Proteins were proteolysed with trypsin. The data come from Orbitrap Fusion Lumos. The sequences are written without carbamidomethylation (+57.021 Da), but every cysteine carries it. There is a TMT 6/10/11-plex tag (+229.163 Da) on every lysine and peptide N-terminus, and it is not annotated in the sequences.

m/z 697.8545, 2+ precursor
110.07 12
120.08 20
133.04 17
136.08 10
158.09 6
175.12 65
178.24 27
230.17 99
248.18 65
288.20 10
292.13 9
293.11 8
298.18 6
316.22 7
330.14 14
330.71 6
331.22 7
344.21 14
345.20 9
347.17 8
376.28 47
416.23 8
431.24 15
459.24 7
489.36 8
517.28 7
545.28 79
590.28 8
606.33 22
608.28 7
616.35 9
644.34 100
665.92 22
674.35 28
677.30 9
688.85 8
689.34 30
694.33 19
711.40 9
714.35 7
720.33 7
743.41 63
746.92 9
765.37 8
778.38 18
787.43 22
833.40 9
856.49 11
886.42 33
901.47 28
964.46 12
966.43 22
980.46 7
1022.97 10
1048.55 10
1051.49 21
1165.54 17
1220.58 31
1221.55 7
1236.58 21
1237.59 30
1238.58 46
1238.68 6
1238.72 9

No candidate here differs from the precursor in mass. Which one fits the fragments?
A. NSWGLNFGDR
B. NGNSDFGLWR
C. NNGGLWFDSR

Answer: A, NSWGLNFGDR.

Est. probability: 99%
Fragment annotation:
120.08 → imm. F
158.09 → y(1)-NH3
175.12 → y(1)
230.17 → intact tag
316.22 → a(1)
330.14 → y(3)-NH3
344.21 → b(1)
347.17 → y(3)
431.24 → b(2)
608.28 → y(5)
674.35 → b(4)
688.85 → parent-H2O++
689.34 → parent-NH3++
778.38 → y(7)
787.43 → b(5)
901.47 → b(6)
964.46 → y(8)
1048.55 → b(7)
1051.49 → y(9)
1220.58 → b(9)